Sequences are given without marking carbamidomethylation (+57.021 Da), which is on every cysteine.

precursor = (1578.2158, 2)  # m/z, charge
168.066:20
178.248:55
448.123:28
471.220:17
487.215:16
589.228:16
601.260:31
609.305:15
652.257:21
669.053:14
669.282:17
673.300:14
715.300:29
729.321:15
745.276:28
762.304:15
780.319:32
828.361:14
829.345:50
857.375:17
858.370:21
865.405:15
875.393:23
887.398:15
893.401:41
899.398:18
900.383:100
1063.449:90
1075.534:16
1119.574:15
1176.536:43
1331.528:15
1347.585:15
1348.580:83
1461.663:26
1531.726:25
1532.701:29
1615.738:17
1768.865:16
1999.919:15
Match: FSTSNDQIISPASQM[Oxidation]ALGDIYANNNQN[Ammonia-loss]DK (30%); or FSTSNDQIISPASQM[Oxidation]ALGDIYANNNQ[Ammonia-loss]NDK (5%)
The doubt is over which residue is modified.
Neutral mass: 3154.417 Da
Marked peaks (top candidate):
  487.215 y4
  601.260 y5
  715.300 y6
  829.345 y7
  900.383 y8
  1063.449 y9
  1176.536 y10
  1348.580 y12
  1461.663 y13
  1532.701 y14
  652.257 b6
  780.319 b7
  893.401 b8
  1615.738 y15-CH4SO
  762.304 b7-H2O
  875.393 b8-H2O
  865.405 a8
  471.220 int NDQI

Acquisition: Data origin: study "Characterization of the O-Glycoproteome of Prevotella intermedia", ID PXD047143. Sample from Prevotella intermedia ATCC 25611 = DSM 20706. Proteins were subjected to digestion with trypsin. Acquired on Orbitrap Fusion Lumos.